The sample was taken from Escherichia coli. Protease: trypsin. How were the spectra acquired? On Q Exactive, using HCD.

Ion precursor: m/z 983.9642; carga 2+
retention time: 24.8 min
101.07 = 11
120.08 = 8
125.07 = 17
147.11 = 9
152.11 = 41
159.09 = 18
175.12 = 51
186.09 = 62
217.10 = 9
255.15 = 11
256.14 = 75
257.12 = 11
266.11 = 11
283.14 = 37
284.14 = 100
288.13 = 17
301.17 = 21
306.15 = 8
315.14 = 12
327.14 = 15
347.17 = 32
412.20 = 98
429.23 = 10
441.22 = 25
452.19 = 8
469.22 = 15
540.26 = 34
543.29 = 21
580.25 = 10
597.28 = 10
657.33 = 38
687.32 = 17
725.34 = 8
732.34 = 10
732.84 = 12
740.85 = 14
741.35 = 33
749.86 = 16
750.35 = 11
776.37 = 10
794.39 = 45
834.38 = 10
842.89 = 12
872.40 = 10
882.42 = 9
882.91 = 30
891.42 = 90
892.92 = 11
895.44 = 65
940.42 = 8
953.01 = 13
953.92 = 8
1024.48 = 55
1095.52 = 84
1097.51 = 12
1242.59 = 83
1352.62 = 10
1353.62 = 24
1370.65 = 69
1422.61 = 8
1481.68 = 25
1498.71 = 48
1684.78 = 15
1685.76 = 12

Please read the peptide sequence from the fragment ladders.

The precursor has m/z 983.9642 and charge 2+, which gives a neutral mass of 1965.914 Da.

y series read C-terminus first; origin at water plus a proton (19.018):
y1 175.12: +156.10 = R
y3 347.17: +172.05 = maybe D + G; order not shown
y 543.29: +196.12 = maybe P + V; order not shown
y 657.33: +114.04 = N
y 794.39: +137.06 = H
y 895.44: +101.05 = T
y 1024.48: +129.04 = E
y 1095.52: +71.04 = A
y 1242.59: +147.07 = F
y 1370.65: +128.06 = Q
y 1498.71: +128.06 = Q
y 1684.78: +186.07 = W
End of the y ladder to MH+: 282.14 = an unresolved gap

b ions, from the N-terminus, starting at a proton (1.007):
b2 186.09: +185.08 = maybe A + N, or G + Q; order not shown
b3 283.14: +97.05 = P
b4 469.22: +186.08 = W
b5 597.28: +128.06 = Q
b6 725.34: +128.06 = Q

Reading, N- to C-terminus: <gap 185.08>PWQQFAETHN<gap 196.12><gap 172.05>R (unresolved stretches are given as masses).

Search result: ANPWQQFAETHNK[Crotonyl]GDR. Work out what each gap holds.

185.08 = AN (calculated 185.080)
196.12 = K[Crotonyl] (calculated 196.121)
172.05 = GD (calculated 172.048)
The peptide's calculated mass is 1965.908 Da.

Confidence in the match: 0.99
Fragment matches:
internal PW: 284.14
internal PWQ: 412.20
y14++: 891.42
y9+: 1095.52
y10+: 1242.59
internal PW-CO: 256.14
y11+: 1370.65
y7+: 895.44
b2+: 186.09
y8+: 1024.48
y1+: 175.12
y12+: 1498.71
y6+: 794.39
y5+: 657.33
b3+: 283.14
internal PWQQ: 540.26
y12-NH3++: 741.35
y3+: 347.17
y14-NH3++: 882.91
y12-NH3+: 1481.68
a4+: 441.22
y11-NH3+: 1353.62
y4+: 543.29
W immonium: 159.09
internal PWQQF: 687.32
y12++: 749.86
y13+: 1684.78
b4+: 469.22
y12-H2O++: 740.85
internal WQ: 315.14
y13++: 842.89
Q immonium: 101.07
internal QQ: 257.12
b3-NH3+: 266.11
a3+: 255.15
y6-H2O+: 776.37
b5-NH3+: 580.25
y13-NH3++: 834.38
b5+: 597.28
y11-H2O+: 1352.62
y14-H2O++: 882.42
b4-NH3+: 452.19
b6+: 725.34
F immonium: 120.08